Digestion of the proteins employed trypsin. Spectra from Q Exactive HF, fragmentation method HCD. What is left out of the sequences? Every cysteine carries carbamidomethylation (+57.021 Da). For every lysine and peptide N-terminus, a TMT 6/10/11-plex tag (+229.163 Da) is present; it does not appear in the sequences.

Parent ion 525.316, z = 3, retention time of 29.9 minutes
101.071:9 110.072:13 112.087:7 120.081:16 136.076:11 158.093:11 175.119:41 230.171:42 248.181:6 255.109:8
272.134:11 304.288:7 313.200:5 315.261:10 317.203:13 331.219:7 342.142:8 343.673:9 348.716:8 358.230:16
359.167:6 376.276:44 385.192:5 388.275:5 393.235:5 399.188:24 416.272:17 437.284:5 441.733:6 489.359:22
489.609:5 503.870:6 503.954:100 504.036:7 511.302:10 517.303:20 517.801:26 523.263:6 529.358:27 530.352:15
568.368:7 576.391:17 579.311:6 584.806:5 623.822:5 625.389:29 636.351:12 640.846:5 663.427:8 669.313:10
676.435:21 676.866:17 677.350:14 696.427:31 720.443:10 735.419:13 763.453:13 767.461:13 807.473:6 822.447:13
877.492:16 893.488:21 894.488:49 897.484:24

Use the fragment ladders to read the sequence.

The precursor appears at m/z 525.316 with charge 3+; its neutral mass is 1572.926 Da.

The y ladder begins at 19.018 (water plus a proton) and is read from the C-terminus:
y1 376.276: +357.258 = K(+229.16)
y2 489.359: +113.083 = L/I
y3 576.391: +87.032 = S
y4 663.427: +87.036 = S
y5 720.443: +57.016 = G
y6 807.473: +87.030 = S
Intact peptide (MH+) less the final y ion: 766.46 = residues not identified by this step

We read the b series from the N-terminus, starting from a proton (1.007):
b1 358.230: +357.223 = Q with the terminal +229.16
b3 568.368: +210.138 = tentatively L/I + P, order unknown
b4 625.389: +57.021 = G
b5 696.427: +71.038 = A
b6 767.461: +71.034 = A

From these steps alone: Q(210.138 Da)GAASGSSLK. Read L as L or I.

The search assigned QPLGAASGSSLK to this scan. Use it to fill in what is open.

PL weighs 210.137, for the gap of 210.138.
The peptide's calculated mass is 1572.924 Da.

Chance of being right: 99%
Peak assignments: 376.28 y(1); 489.36 y(2); 576.39 y(3); 663.43 y(4); 720.44 y(5); 807.47 y(6); 358.23 b(1); 568.37 b(3); 625.39 b(4); 696.43 b(5); 767.46 b(6); 894.49 b(8)-17; 101.07 immonium Q; 230.17 intact tag